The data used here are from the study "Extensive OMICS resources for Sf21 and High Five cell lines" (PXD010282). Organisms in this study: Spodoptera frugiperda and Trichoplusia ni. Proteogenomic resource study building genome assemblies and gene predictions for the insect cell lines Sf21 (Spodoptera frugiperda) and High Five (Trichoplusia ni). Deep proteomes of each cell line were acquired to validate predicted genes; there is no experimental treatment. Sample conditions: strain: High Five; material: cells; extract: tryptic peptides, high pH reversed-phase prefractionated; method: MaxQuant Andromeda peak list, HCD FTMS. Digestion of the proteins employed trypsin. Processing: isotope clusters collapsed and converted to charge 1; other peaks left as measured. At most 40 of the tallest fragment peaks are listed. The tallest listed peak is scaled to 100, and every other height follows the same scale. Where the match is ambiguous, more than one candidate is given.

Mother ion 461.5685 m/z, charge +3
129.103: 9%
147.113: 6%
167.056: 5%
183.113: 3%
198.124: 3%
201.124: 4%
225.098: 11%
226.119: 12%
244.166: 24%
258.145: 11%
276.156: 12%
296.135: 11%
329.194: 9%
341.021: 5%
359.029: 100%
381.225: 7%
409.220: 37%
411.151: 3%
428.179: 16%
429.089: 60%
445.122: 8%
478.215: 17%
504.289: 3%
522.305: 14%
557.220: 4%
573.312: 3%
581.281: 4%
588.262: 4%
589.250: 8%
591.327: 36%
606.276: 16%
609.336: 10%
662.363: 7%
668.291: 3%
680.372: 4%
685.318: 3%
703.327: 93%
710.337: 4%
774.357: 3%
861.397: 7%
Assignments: 147.113 = y1 | 276.156 = y2 | 478.215 = y4 | 606.276 = y5 | 703.327 = y6 | 774.357 = y7 | 861.397 = y8 | 225.098 = b2 | 296.135 = b3 | 409.220 = b4 | 522.305 = b5 | 609.336 = b6 | 680.372 = b7 | 129.103 = y1-H2O | 258.145 = y2-H2O | 588.262 = y5-H2O | 589.250 = y5-NH3 | 685.318 = y6-H2O | 504.289 = b5-H2O | 591.327 = b6-H2O | 662.363 = b7-H2O | 381.225 = a4 | 183.113 = int. LS-H2O | 198.124 = int. PQ-CO | 201.124 = int. LS | 226.119 = int. PQ | 428.179 = int. PQSD | 557.220 = int. PQSDE
Top candidate: HSAILSAPQSDEK (firm)
Mods: none
Molecular formula: C58H95N17O22
Calculated monoisotopic mass: 1381.6838 Da
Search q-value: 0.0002
Measured neutral mass: 1381.684 Da
Stretches of unproven order: H1-S2, S10-D11